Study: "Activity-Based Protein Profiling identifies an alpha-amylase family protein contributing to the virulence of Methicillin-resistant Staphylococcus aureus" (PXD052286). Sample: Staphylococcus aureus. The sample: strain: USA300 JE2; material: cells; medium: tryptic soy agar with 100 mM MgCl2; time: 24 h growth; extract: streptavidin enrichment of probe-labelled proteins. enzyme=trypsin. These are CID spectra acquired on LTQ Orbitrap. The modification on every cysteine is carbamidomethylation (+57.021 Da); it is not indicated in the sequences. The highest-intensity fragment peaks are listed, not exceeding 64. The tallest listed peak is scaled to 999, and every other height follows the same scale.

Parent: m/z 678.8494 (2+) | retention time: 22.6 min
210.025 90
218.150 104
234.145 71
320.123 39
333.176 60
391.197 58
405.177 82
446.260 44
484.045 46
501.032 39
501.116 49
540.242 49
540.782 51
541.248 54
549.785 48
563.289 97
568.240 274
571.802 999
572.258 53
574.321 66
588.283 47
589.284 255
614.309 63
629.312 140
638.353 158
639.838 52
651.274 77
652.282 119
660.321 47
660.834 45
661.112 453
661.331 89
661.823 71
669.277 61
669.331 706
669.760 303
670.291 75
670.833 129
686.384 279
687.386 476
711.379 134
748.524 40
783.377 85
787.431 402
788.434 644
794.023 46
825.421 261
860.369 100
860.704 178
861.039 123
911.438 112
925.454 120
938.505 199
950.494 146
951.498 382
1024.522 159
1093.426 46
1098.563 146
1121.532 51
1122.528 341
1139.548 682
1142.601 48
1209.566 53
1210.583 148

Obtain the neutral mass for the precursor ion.
Applying (m/z − 1.00728) × 2 yields 1355.684 Da.

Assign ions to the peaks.
y2 218.15, int DGF 320.12, y3 333.18, y4 446.26, y10-NH3(2+) 563.29, y10(2+) 571.80, y5 574.32, y11(2+) 629.31, y6 711.38, b7 783.38, y7 825.42, b8 911.44, y8 938.51, b9 1024.52, b10-H2O 1121.53, b10-NH3 1122.53, b10 1139.55, y10 1142.60, b11 1210.58

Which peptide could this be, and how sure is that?
- VDGFLNHQIDAK, probability 99%

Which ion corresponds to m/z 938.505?
The signal at m/z 938.505 is annotated y8: the last 8 residues (LNHQIDAK), charge 1+.

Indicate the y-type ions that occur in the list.
y2, y3, y4, y5, y6, y7, y8, y10 and y11.

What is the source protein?
Xanthine phosphoribosyltransferase (xpt, Q99WJ1), residues 22 to 33.